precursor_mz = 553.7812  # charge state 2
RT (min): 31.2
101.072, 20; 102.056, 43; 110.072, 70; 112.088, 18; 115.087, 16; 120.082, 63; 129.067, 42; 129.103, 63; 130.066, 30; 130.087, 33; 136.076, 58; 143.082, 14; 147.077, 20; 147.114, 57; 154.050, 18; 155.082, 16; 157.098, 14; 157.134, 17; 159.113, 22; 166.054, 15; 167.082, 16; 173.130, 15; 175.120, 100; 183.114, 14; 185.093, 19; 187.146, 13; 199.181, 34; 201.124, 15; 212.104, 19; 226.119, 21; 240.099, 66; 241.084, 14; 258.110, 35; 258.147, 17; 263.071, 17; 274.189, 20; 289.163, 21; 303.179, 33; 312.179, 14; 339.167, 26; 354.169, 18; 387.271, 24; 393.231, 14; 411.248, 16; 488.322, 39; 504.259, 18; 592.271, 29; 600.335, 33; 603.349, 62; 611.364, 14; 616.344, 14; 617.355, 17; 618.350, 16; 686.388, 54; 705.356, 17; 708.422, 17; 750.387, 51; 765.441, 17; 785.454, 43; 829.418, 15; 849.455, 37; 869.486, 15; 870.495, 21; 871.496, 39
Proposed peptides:
1. EQVM[+15.9949]DTLVR - 99%
Modified residues: oxidation on M4
Precursor mass error: +3.7 ppm
Intensity explained: 36%
Bond coverage: 7 of 8
Protein: Deoxyribonuclease-1-like 1 (DNASE1L1, P49184)
Annotation:
175.120  y1
274.189  y2
387.271  y3
488.322  y4
603.349  y5
750.387  y6
849.455  y7
258.110  b2
686.388  y6-CH4SO
785.454  y7-CH4SO
240.099  b2-H2O
241.084  b2-NH3
339.167  b3-H2O
102.056  a1
101.072  immonium Q
112.088  immonium R-NH3

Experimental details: Organism: Homo sapiens. Sample details: strain: U-2 OS; material: cells. Proteins were proteolysed with trypsin. Mass spectrometer Q Exactive HF, fragmentation HCD.